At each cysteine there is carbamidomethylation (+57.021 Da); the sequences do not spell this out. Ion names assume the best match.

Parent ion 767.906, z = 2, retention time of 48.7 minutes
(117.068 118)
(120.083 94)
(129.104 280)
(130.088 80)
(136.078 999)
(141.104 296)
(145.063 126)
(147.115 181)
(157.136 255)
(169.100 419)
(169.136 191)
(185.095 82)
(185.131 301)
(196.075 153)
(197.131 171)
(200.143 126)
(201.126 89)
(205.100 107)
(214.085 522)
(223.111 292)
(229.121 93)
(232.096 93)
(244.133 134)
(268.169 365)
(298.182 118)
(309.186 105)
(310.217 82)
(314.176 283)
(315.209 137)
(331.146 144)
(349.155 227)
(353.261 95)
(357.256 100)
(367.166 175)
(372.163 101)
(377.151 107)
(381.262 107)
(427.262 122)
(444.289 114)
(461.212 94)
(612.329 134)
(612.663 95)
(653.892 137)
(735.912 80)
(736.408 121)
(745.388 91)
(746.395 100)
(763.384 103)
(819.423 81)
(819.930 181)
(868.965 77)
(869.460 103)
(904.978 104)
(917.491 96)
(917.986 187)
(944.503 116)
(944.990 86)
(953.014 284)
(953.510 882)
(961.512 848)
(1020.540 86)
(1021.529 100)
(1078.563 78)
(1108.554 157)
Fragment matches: 147.115 is y1, 357.256 is y3, 444.289 is y4, 961.512 is y8, 1108.554 is y9, 185.131 is b2, 314.176 is b3, 427.262 is b4, 129.104 is y1-H2O, 130.088 is y1-NH3, 157.136 is a2, 735.912 is precursor-CH4SO^2+, 298.182 is internal SPL, 136.078 is imm. Y, 736.408 is precursor-CH4SO^2+ 13C
Candidates:
* ALELM[+15.9949]PQYESPLK	firm
Chemical formula: C69H111N15O22S | Monoisotopic mass: 1533.7749 Da | Cleavages seen: 7 of 12 | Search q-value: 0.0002 | Residues whose order the peaks leave open: A1-L2, P6-E9, P11-L12

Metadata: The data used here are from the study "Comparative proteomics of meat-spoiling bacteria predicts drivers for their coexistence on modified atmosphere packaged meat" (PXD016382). Experimental condition: material: bacterial cells; medium: meat simulation medium; time: exponential growth phase. The protease used was trypsin. Instrument = Q Exactive HF-X; fragmentation = HCD.